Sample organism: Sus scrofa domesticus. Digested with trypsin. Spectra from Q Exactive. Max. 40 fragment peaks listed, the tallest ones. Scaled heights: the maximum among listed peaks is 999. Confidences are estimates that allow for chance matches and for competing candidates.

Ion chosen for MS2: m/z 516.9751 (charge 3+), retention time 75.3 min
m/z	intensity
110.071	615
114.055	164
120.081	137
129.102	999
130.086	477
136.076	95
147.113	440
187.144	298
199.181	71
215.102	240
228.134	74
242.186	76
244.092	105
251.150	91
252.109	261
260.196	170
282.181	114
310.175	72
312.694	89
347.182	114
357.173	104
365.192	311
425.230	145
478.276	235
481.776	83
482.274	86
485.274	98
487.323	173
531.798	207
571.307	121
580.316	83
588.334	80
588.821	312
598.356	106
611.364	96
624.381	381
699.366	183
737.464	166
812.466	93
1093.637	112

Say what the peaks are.
147.113	y1+
260.196	y2+
187.144	y3++
487.323	y4+
624.381	y5+
312.694	y5++
737.464	y6+
1093.637	y9+
611.364	y10++
114.055	b1+
215.102	b2+
571.307	b5+
699.366	b6+
531.798	b9++
588.821	b10++
129.102	y1-H2O+
130.086	y1-NH3+
242.186	y2-H2O+
310.175	b3-H2O+
228.134	int(NL)
244.092	int(DQ)
251.150	int(IH)
252.109	int(HN)
357.173	int(DQL)
365.192	int(IHN)
478.276	int(LIHN)
485.274	int(LKDQ)
110.071	H immonium

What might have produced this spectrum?
[+42.0106]-ATLKDQLIHNLLK [confident, 99%]

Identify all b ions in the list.
b1, b2, b5, b6, b9 and b10.

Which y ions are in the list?
y1, y2, y3, y4, y5, y6, y9 and y10.